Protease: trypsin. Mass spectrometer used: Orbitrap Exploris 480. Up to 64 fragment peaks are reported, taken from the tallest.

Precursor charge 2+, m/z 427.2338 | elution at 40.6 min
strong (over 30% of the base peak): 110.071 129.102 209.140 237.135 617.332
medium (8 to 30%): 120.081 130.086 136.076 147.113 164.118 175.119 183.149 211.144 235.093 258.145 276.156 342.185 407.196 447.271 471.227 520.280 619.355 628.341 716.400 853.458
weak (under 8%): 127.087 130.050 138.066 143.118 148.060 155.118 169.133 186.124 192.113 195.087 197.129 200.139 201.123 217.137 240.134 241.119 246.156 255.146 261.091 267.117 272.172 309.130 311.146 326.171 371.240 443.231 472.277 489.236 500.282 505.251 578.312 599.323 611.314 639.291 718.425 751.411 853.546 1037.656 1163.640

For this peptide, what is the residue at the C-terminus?
Lysine, K.

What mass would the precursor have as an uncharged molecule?
852.453 Da, where the mass equals 2 times (m/z − 1.00728).

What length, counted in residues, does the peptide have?
7 residues.

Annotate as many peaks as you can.
147.113 y1 +K | 276.156 y2 +E | 407.196 y3 +M | 520.280 y4 +L | 617.332 y5 +P | 716.400 y6 +V | 237.135 b2 +HV | 447.271 b4 +PL | 578.312 b5 +M | 129.102 y1-H2O | 130.086 y1-NH3 | 258.145 y2-H2O | 599.323 y5-H2O | 209.140 a2 | 853.458 p | 169.133 internal-VP-CO | 183.149 internal-PL-CO | 197.129 internal-VP | 211.144 internal-PL | 261.091 internal-ME | 342.185 internal-PLM | 471.227 internal-PLME | 110.071 immonium H

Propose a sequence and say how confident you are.
HVPLMEK
Posterior probability: 0.99

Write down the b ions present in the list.
b2, b4 and b5.